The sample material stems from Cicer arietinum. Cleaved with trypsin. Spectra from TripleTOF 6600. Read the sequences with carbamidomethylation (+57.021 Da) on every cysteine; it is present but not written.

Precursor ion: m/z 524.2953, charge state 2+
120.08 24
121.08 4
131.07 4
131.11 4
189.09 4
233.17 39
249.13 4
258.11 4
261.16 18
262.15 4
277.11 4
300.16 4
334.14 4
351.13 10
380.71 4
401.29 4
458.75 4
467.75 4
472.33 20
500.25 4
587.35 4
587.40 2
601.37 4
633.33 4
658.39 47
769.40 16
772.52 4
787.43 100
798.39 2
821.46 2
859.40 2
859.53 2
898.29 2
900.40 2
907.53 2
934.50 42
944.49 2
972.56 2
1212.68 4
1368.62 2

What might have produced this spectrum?
1) IFEGEALLR - 99%

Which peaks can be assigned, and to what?
401.29 -> y3, 472.33 -> y4, 601.37 -> y5, 658.39 -> y6, 787.43 -> y7, 934.50 -> y8, 467.75 -> y8++, 261.16 -> b2, 458.75 -> y8-H2O++, 233.17 -> a2, 258.11 -> int. GEA, 334.14 -> int. FEG, 120.08 -> imm F

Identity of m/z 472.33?
Peak at m/z 472.33, assigned y4: the last 4 residues (ALLR), charge 1+.

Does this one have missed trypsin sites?
None were missed.

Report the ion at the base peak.
What appears at m/z 787.43 is y7, namely the last 7 residues (EGEALLR), charge 1+.